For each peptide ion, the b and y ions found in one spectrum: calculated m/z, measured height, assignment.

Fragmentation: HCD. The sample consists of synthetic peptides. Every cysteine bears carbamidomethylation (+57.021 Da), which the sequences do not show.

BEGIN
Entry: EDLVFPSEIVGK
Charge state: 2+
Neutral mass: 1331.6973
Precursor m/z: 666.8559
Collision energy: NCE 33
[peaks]
147.113  100 [y1]
204.134  130 [y2]
245.077  569 [b2]
303.203  170 [y3]
358.161  529 [b3]
365.211  90 [y7++]
416.287  80 [y4]
438.745  80 [y8++]
457.229  120 [b4]
545.329  40 [y5]
729.414  999 [y7]
876.483  969 [y8]
975.551  230 [y9]
1088.635  50 [y10]
END

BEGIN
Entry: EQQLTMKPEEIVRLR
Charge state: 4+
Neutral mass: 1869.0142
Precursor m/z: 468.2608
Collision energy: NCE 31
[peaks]
175.119  50 [y1]
258.108  10 [b2]
288.203  20 [y2]
328.732  60 [y5++]
337.870  70 [y8+++]
380.568  70 [y9+++]
393.253  60 [y6++]
424.248  60 [y10+++]
457.775  40 [y7++]
457.931  390 [y11+++]
495.625  210 [y12+++]
506.301  999 [y8++]
538.312  40 [y13+++]
570.348  270 [y9++]
635.869  150 [y10++]
686.392  180 [y11++]
742.935  20 [y12++]
END

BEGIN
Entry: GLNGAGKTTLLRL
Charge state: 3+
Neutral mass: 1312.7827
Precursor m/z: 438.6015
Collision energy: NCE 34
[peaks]
132.102  390 [y1]
171.113  320 [b2]
288.203  170 [y2]
401.287  360 [y3]
422.784  90 [y7++]
451.295  100 [y8++]
486.814  100 [y9++]
514.371  230 [y4]
515.324  280 [y10++]
572.346  370 [y11++]
615.419  470 [y5]
716.466  999 [y6]
844.561  80 [y7]
901.583  310 [y8]
972.620  80 [y9]
END

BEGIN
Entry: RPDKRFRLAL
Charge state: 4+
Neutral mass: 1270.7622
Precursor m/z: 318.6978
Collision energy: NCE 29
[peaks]
132.102  130 [y1]
203.139  20 [y2]
254.161  50 [b2]
319.523  280 [b7+++]
357.217  190 [b8+++]
369.188  999 [b3]
380.896  240 [b9+++]
388.250  40 [y6++]
400.730  20 [b6++]
452.298  160 [y7++]
478.780  90 [b7++]
497.283  10 [b4]
509.811  110 [y8++]
535.323  30 [b8++]
619.393  20 [y5]
END

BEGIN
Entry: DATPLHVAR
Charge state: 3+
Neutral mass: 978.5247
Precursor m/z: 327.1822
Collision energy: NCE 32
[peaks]
175.119  380 [y1]
187.071  140 [b2]
241.645  639 [y4++]
246.156  330 [y2]
288.119  10 [b3]
298.187  140 [y5++]
345.224  649 [y3]
346.714  200 [y6++]
397.238  20 [y7++]
482.283  999 [y4]
595.367  509 [y5]
692.420  140 [y6]
END

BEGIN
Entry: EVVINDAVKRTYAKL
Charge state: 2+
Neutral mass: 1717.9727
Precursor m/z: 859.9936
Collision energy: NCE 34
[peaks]
132.102  20 [y1]
229.118  999 [b2]
260.197  200 [y2]
328.187  559 [b3]
331.234  60 [y3]
441.271  30 [b4]
525.327  40 [y9++]
595.345  30 [y5]
639.862  150 [y11++]
696.404  220 [y12++]
745.938  190 [y13++]
751.446  160 [y6]
794.446  170 [b14++]
795.472  40 [y14++]
879.541  210 [y7]
978.609  150 [y8]
1049.647  370 [y9]
1164.674  280 [y10]
1278.716  779 [y11]
1388.753  50 [b12]
1391.801  450 [y12]
1459.790  50 [b13]
1490.869  140 [y13]
END

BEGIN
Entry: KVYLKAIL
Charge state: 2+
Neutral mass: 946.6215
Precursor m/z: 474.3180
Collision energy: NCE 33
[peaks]
132.102  400 [y1]
228.171  333 [b2]
245.186  466 [y2]
352.229  200 [b6++]
391.234  200 [b3]
408.771  266 [b7++]
444.318  799 [y4]
504.318  533 [b4]
632.413  466 [b5]
703.450  999 [b6]
720.465  732 [y6]
816.534  200 [b7]
819.534  333 [y7]
END

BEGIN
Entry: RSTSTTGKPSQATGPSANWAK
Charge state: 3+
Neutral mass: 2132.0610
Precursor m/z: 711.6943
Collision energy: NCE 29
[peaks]
147.113  182 [y1]
218.150  227 [y2]
404.229  136 [y3]
458.746  182 [b9++]
502.262  91 [b10++]
533.268  136 [b5]
566.291  91 [b11++]
589.309  45 [y5]
601.810  182 [b12++]
634.315  227 [b6]
652.334  136 [b13++]
657.826  409 [y13++]
680.844  136 [b14++]
691.337  409 [b7]
773.394  363 [y7]
808.405  136 [b17++]
819.432  999 [b8]
830.416  500 [y8]
865.427  636 [b18++]
931.463  500 [y9]
958.466  91 [b19++]
993.985  91 [b20++]
1002.500  363 [y10]
1003.517  227 [b10]
1130.559  45 [y11]
1131.575  45 [b11]
1217.591  91 [y12]
1314.644  227 [y13]
END

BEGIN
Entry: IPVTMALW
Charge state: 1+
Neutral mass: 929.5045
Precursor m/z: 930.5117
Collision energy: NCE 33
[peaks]
205.097  71 [y1]
211.144  272 [b2]
310.213  192 [b3]
318.181  151 [y2]
389.218  81 [y3]
411.260  323 [b4]
542.301  232 [b5]
613.338  999 [b6]
726.422  172 [b7]
817.428  111 [y7]
END

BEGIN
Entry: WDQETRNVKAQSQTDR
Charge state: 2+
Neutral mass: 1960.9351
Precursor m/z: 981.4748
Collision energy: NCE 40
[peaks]
175.119  999 [y1]
290.146  80 [y2]
302.114  120 [b2]
391.194  70 [y3]
430.172  90 [b3]
467.241  10 [y8++]
519.252  60 [y4]
559.215  50 [b4]
606.284  180 [y5]
614.807  20 [b10++]
651.847  40 [y11++]
660.262  10 [b5]
702.371  320 [y12++]
722.352  10 [b12++]
734.343  120 [y6]
766.892  20 [y13++]
805.380  320 [y7]
816.363  70 [b6]
830.922  579 [y14++]
888.435  40 [y15++]
894.419  30 [b15++]
930.406  70 [b7]
933.475  280 [y8]
1029.475  70 [b8]
1032.543  150 [y9]
1146.586  190 [y10]
1157.570  100 [b9]
1228.607  40 [b10]
1356.666  30 [b11]
1787.831  70 [b15]
END

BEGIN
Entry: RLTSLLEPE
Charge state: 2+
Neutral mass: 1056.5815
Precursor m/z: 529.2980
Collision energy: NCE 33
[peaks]
148.060  50 [y1]
245.113  999 [y2]
458.272  10 [b4]
571.356  120 [b5]
684.440  190 [b6]
813.483  809 [b7]
END

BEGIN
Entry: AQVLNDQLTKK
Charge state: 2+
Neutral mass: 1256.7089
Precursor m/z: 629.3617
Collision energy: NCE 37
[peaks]
147.113  60 [y1]
200.103  999 [b2]
275.208  90 [y2]
299.171  210 [b3]
376.255  150 [y3]
423.738  10 [y7++]
480.280  30 [y8++]
489.340  70 [y4]
529.814  20 [y9++]
556.309  10 [b10++]
617.398  80 [y5]
732.425  80 [y6]
846.468  200 [y7]
959.552  230 [y8]
1058.620  160 [y9]
END

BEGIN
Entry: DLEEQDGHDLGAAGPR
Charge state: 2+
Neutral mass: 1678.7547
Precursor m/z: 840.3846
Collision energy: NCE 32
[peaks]
175.119  70 [y1]
229.118  789 [b2]
272.172  110 [y2]
329.193  370 [y3]
358.161  519 [b3]
400.230  310 [y4]
447.233  120 [y9++]
471.267  170 [y5]
475.744  130 [y10++]
487.203  230 [b4]
528.289  739 [y6]
533.257  180 [y11++]
597.286  220 [y12++]
615.262  50 [b5]
641.373  859 [y7]
661.808  509 [y13++]
726.329  599 [y14++]
730.289  50 [b6]
756.400  859 [y8]
782.871  300 [y15++]
787.310  20 [b7]
893.459  410 [y9]
924.369  180 [b8]
950.480  999 [y10]
1039.396  250 [b9]
1065.507  889 [y11]
1152.480  110 [b10]
1193.566  360 [y12]
1209.502  60 [b11]
1280.539  90 [b12]
1322.608  290 [y13]
1351.576  60 [b13]
1408.598  30 [b14]
1451.651  90 [y14]
1505.650  10 [b15]
END